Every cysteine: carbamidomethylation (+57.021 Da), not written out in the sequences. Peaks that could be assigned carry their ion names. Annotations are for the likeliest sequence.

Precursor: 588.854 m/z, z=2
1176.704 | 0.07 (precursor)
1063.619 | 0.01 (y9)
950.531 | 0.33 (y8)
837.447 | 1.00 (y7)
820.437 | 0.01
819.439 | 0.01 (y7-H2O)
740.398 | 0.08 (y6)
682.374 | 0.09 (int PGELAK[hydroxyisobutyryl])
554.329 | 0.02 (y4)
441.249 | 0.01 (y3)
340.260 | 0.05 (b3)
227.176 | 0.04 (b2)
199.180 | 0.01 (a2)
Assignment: LLLPGELAK[hydroxyisobutyryl]H
Chance of being right: 90%
PTMs: hydroxyisobutyrylation on K9; Molecular formula: C55H93N13O15; Bond coverage: 6 of 9; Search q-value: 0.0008; Precursor neutral mass: 1175.693 Da; Residues whose order the peaks leave open: G5-E6, A8-H10

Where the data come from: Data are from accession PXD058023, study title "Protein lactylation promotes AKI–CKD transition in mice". The sample under study is from Mus musculus. The sample: material: kidney. Protein digestion was performed with trypsin. Acquisition was done on timsTOF Pro. The software merged each recognised isotope cluster into one peak at charge 1.